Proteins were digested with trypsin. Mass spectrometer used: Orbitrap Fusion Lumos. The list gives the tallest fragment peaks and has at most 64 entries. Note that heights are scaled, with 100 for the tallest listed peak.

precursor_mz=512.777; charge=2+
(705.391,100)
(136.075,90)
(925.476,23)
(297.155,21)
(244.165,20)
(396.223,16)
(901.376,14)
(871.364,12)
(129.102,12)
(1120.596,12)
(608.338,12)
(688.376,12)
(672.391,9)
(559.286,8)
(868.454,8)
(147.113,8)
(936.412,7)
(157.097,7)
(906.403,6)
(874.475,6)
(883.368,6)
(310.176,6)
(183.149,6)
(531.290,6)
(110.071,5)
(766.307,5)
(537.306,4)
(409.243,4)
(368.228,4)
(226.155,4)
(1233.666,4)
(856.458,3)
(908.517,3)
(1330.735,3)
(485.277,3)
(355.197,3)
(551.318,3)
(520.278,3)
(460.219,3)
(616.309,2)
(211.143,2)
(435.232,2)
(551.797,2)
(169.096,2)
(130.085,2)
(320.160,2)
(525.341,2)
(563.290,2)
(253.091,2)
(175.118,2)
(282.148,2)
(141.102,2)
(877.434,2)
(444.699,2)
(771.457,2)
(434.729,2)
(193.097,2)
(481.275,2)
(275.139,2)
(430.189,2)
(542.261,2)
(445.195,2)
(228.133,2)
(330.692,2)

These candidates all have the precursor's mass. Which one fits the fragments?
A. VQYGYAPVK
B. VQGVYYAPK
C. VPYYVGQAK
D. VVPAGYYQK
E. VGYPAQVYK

E, namely VGYPAQVYK. The number of matched b and y ions is 3 for A, 4 for B, 2 for C, 2 for D and 12 for E.

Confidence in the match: confident, 99%
Labelled peaks: y1 = 147.113, y2 = 310.176, y3 = 409.243, y4 = 537.306, y5 = 608.338, y6 = 705.391, y7 = 868.454, y7 2+ = 434.729, y8 = 925.476, b2 = 157.097, b3 = 320.160, b6 = 616.309, y1-NH3 = 130.085, y4-NH3 = 520.278, a2 = 129.102, PA-CO internal = 141.102, PA internal = 169.096, QV internal = 228.133, PAQ internal = 297.155, PAQV internal = 396.223, YPAQ internal = 460.219, PAQVY internal = 559.286, immonium Y = 136.075